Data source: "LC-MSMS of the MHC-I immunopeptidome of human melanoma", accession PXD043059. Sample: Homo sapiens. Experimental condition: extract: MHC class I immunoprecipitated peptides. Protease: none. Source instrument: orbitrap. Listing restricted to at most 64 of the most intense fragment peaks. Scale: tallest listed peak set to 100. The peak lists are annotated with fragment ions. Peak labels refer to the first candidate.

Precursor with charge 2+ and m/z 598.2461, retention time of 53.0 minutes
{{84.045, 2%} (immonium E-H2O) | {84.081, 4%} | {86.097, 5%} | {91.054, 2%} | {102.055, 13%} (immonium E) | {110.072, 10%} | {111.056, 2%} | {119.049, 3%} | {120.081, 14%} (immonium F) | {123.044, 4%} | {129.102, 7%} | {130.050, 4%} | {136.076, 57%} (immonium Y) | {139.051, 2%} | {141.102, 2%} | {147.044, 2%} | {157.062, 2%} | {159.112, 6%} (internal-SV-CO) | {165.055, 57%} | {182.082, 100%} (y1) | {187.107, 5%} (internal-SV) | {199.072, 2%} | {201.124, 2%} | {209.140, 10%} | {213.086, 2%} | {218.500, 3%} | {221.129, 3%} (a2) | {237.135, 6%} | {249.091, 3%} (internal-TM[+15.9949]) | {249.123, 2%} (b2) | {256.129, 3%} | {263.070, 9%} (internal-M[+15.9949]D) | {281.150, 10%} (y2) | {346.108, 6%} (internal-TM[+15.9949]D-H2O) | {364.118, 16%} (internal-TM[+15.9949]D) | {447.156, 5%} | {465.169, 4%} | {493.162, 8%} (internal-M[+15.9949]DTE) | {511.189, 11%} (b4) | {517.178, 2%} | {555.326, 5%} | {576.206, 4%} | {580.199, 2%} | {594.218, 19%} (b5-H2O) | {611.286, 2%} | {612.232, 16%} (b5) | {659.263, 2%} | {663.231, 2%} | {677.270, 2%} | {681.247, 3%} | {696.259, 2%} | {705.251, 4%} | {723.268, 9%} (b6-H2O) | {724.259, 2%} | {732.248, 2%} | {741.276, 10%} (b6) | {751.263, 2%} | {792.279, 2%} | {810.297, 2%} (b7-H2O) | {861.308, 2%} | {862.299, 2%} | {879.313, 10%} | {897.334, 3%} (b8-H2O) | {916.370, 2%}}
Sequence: FTM[+15.9949]DTESSVY (confidence 0.99)
PTMs: oxidation on M3 | Bond coverage: 6 of 9 | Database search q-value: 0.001 | Organism: Homo sapiens | Measured neutral mass: 1194.478 Da